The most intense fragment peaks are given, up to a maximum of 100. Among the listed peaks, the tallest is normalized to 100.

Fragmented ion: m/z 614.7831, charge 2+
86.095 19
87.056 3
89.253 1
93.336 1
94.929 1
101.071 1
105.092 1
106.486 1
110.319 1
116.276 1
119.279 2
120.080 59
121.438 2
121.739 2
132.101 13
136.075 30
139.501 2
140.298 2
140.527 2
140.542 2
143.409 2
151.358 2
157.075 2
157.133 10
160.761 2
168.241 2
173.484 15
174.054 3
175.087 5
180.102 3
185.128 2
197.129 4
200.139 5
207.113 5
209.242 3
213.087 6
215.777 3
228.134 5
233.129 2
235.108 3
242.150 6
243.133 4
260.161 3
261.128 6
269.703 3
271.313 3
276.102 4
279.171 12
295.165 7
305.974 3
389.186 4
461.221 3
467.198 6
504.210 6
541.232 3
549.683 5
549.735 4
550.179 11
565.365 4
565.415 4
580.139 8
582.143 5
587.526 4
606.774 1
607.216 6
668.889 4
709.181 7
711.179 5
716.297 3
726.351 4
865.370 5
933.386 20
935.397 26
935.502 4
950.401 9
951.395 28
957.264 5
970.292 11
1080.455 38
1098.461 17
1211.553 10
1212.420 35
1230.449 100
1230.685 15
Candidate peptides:
1) IM[Oxidation]QDPDFSFL, probability 99%
Modifications: oxidation on M2 | Intensity explained: 32% | Cleavages seen: 6 of 9 | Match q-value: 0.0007 | Precursor neutral mass: 1227.552 Da | Residues whose order the peaks leave open: I1-M2, P5-D6, F7-S8
Peaks accounted for:
m/z 86.095: Imm-L/I
m/z 101.071: Imm-Q
m/z 120.080: Imm-F
m/z 132.101: y1
m/z 197.129: b2-CH4SO
m/z 233.129: a2
m/z 261.128: b2
m/z 279.171: y2
m/z 389.186: b3
m/z 504.210: b4
m/z 716.297: b6
m/z 950.401: b8
m/z 951.395: y8-NH3
m/z 1080.455: b9-NH3
m/z 1098.461: y9-NH3

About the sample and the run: Sample from Homo sapiens. Experimental condition: run type: fraction series; strain: SK-N-MC expressing HLA-A*02:01; material: cells; health: Ewing sarcoma; treatment: untreated; extract: HLA class I peptides (bb7.2 immunoprecipitation); fraction: 6. A protease was not used on the sample before the peptides were measured. Data were collected on Orbitrap Fusion.